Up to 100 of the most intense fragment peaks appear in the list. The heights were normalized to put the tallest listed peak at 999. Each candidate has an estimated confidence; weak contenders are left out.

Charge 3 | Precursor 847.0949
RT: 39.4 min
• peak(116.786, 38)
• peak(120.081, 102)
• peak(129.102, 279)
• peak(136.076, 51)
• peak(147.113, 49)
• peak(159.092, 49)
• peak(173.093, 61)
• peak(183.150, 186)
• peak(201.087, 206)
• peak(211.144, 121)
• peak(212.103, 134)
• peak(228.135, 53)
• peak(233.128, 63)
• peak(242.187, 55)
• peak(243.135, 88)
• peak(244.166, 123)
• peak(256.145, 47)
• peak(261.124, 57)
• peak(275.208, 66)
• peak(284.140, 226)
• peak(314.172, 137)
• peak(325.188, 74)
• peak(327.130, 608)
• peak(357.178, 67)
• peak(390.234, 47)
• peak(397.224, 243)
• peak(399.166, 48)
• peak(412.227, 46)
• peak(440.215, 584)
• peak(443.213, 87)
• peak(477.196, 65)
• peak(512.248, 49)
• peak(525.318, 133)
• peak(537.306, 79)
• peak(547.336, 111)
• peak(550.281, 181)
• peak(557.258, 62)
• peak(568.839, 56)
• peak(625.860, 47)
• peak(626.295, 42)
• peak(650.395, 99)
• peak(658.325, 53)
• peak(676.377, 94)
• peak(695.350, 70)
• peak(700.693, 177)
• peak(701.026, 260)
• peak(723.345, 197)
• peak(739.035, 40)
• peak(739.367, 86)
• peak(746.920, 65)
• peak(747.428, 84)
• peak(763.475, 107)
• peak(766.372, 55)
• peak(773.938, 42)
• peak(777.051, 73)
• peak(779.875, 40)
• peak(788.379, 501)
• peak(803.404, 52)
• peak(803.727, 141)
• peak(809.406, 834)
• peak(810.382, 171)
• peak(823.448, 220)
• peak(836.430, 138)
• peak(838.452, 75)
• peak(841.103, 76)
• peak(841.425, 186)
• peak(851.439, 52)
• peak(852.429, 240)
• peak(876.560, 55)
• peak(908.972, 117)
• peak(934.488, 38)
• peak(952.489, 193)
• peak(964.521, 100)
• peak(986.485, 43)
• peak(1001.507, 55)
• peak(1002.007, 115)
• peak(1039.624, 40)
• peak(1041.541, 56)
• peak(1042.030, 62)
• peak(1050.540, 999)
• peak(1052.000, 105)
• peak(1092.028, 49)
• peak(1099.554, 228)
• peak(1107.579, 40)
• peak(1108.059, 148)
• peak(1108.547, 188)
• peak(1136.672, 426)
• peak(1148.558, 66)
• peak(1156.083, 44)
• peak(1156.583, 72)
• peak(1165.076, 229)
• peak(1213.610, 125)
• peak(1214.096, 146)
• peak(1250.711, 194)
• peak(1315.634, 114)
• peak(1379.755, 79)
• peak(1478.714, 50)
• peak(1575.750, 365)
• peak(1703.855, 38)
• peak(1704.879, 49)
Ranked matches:
- LPNDPWLKPYTDFEFERFPK, 0.99
Calculated mass: 2538.2583 Da
Precursor mass error: +1.8 ppm
Intensity explained: 63%
Cleavages seen: 17 of 19
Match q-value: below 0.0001
Protein's organism: Cellulophaga lytica
Measured neutral mass: 2538.263 Da
Fragment annotation: 120.081: F immonium | 129.102: y(1)-H2O | 136.076: Y immonium | 147.113: y(1) | 159.092: W immonium | 183.150: a(2) | 211.144: b(2) | 212.103: int PN | 233.128: int PY-CO | 242.187: int LK | 244.166: y(2) | 256.145: int PW-CO | 261.124: int PY | 284.140: int PW | 325.188: b(3) | 327.130: int PND | 397.224: int PWL | 399.166: int DPW | 412.227: y(6)++ | 440.215: b(4) | 477.196: int PYTD | 512.248: int DPWL | 525.318: int PWLK | 547.336: y(4) | 550.281: y(8)++ | 658.325: y(10)++ | 676.377: y(5) | 695.350: a(6) | 723.345: b(6) | 739.035: y(17)+++ | 739.367: y(17)+++ 13C | 777.051: y(18)+++ | 779.875: y(12)-NH3++ | 788.379: y(12)++ | 823.448: y(6) | 836.430: b(7) | 841.425: p-NH3+++ | 852.429: y(13)++ | 908.972: y(14)++ | 934.488: y(7)-H2O | 952.489: y(7) | 964.521: b(8) | 1002.007: y(15)++ | 1041.541: y(16)-H2O++ | 1042.030: y(16)-NH3++ | 1050.540: y(16)++ | 1099.554: y(8) | 1108.059: y(17)++ | 1148.558: b(18)++ | 1165.076: y(18)++ | 1213.610: y(19)++ | 1315.634: y(10) | 1478.714: y(11) | 1575.750: y(12) | 1703.855: y(13)

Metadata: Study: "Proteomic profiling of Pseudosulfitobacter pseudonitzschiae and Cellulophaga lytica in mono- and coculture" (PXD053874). Species listed for the study: Cellulophaga lytica and Pseudosulfitobacter pseudonitzschiae. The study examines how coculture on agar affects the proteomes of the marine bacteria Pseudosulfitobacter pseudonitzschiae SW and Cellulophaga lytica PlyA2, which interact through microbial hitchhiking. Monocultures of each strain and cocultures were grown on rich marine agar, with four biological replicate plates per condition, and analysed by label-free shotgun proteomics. Conditions of this sample: material: cells from agar colonies; medium: RMAR agar (1.2% agar). Proteins were cut into peptides with trypsin. The peptide ions were fragmented by HCD; the mass spectrometer was Orbitrap Exploris 480.